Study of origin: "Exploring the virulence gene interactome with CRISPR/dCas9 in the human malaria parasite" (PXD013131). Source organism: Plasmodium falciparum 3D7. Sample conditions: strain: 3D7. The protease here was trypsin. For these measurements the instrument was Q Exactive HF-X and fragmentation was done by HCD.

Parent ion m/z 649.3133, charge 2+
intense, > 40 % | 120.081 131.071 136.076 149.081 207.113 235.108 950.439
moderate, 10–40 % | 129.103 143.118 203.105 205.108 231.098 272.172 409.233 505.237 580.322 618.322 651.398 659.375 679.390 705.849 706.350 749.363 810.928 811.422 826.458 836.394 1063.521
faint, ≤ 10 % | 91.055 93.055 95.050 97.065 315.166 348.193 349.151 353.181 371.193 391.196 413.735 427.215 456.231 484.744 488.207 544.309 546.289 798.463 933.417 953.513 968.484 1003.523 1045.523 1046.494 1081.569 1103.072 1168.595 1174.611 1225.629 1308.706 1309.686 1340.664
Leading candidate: SFLNSMLNESR (0.99)
Precursor mass error: -0.9 ppm | Share of listed intensity explained: 41% | Bonds covered: 7 of 10 | Protein: DNA helicase (PF3D7_1317100, Q8IEE5) | Organism: Plasmodium falciparum | Measured neutral mass: 1296.612 Da | Stretches of unproven order: S1-F2, E9-R11
Assignments: 391.196 (y3); 505.237 (y4); 618.322 (y5); 749.363 (y6); 836.394 (y7); 950.439 (y8); 1063.521 (y9); 235.108 (b2); 348.193 (b3); 488.207 (y4-NH3); 933.417 (y8-NH3); 1046.494 (y9-NH3); 207.113 (a2); 315.166 (int LNS); 120.081 (imm. F)